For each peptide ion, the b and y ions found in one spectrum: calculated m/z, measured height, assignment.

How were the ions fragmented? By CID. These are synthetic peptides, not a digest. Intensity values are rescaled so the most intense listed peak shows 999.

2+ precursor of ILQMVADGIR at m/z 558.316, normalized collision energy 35
175.1190/82 <y1>; 227.1754/223 <b2>;
266.1479/2 <y5(2+)>; 288.2030/46 <y2>;
315.6821/23 <y6(2+)>; 345.2245/280 <y3>;
355.2340/390 <b3>; 381.2024/3 <y7(2+)>;
445.2317/974 <y8(2+)>; 460.2514/423 <y4>;
486.2745/194 <b4>; 501.7737/159 <y9(2+)>;
531.2885/999 <y5>; 585.3429/503 <b5>;
630.3569/549 <y6>; 656.3800/262 <b6>;
761.3975/947 <y7>; 771.4069/160 <b7>;
828.4284/50 <b8>; 889.4560/811 <y8>;
941.5125/245 <b9>; 1002.5401/33 <y9>

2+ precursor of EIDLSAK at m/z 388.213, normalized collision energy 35
147.1128/31 <y1>; 218.1499/172 <y2>;
243.1339/15 <b2>; 267.1501/7 <y5(2+)>;
305.1819/999 <y3>; 323.6921/2 <y6(2+)>;
358.1609/3 <b3>; 418.2660/99 <y4>;
471.2449/2 <b4>; 533.2930/235 <y5>;
558.2770/1 <b5>; 629.3141/4 <b6>;
646.3770/4 <y6>

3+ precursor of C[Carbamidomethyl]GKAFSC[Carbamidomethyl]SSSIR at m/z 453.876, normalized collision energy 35
175.1190/67 <y1>; 188.1212/1 <y3(2+)>;
209.0994/12 <b4(2+)>; 218.0594/15 <b2>;
231.6372/22 <y4(2+)>; 275.1532/52 <y5(2+)>;
282.6336/23 <b5(2+)>; 288.2030/71 <y2>;
326.1496/108 <b6(2+)>; 346.1544/69 <b3>;
355.1685/239 <y6(2+)>; 375.2350/317 <y3>;
398.6845/191 <y7(2+)>; 406.1649/469 <b7(2+)>;
449.6809/6 <b8(2+)>; 462.2671/525 <y4>;
472.2187/43 <y8(2+)>; 493.1969/53 <b9(2+)>;
507.7373/24 <y9(2+)>; 536.7130/31 <b10(2+)>;
549.2991/999 <y5>; 564.2599/150 <b5>;
571.7848/130 <y10(2+)>; 593.2550/38 <b11(2+)>;
600.2955/138 <y11(2+)>; 651.2919/160 <b6>;
709.3298/110 <y6>; 796.3618/23 <y7>;
811.3226/69 <b7>; 898.3546/12 <b8>;
943.4302/1 <y8>; 1014.4673/2 <y9>;
1072.4187/1 <b10>

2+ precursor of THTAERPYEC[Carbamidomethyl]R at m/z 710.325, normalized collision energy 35
239.1139/254 <b2>; 335.1496/718 <y2>;
340.1616/86 <b3>; 362.6578/10 <y5(2+)>;
411.1987/27 <b4>; 440.7083/58 <y6(2+)>;
464.1922/25 <y3>; 505.2296/24 <y7(2+)>;
540.2413/206 <b5>; 543.2542/16 <b9(2+)>;
591.2720/102 <y9(2+)>; 623.2695/72 <b10(2+)>;
627.2555/26 <y4>; 696.3423/306 <b6>;
724.3083/502 <y5>; 793.3951/18 <b7>;
880.4094/242 <y6>; 956.4584/32 <b8>;
1009.4520/16 <y7>; 1080.4891/15 <y8>;
1085.5011/999 <b9>; 1181.5367/39 <y9>;
1245.5317/86 <b10>

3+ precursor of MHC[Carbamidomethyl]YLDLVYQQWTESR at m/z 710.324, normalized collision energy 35
215.0723/1 <b3(2+)>; 262.1510/165 <y2>;
269.1067/19 <b2>; 296.6040/4 <b4(2+)>;
339.6639/12 <y5(2+)>; 353.1460/3 <b5(2+)>;
391.1936/254 <y3>; 403.6932/50 <y6(2+)>;
410.6595/16 <b6(2+)>; 429.1373/12 <b3>;
467.2015/98 <b7(2+)>; 467.7225/144 <y7(2+)>;
492.2412/556 <y4>; 516.7357/464 <b8(2+)>;
549.2542/745 <y8(2+)>; 592.2006/30 <b4>;
598.2674/420 <b9(2+)>; 598.7884/420 <y9(2+)>;
655.3304/74 <y10(2+)>; 662.2966/338 <b10(2+)>;
678.3206/815 <y5>; 705.2847/5 <b5>;
712.8439/4 <y11(2+)>; 726.3259/339 <b11(2+)>;
769.3859/58 <y12(2+)>; 806.3792/599 <y6>;
819.3656/615 <b12(2+)>; 820.3116/258 <b6>;
850.9175/18 <y13(2+)>; 869.8895/483 <b13(2+)>;
930.9329/13 <y14(2+)>; 933.3958/298 <b7>;
934.4108/999 <b14(2+)>; 934.4377/999 <y7>;
977.9268/109 <b15(2+)>; 999.4623/23 <y15(2+)>;
1032.4641/839 <b8>; 1097.5011/420 <y8>;
1195.5275/118 <b9>; 1196.5695/97 <y9>;
1309.6536/1 <y10>; 1323.5861/50 <b10>;
1424.6804/1 <y11>; 1451.6447/12 <b11>;
1738.7716/1 <b13>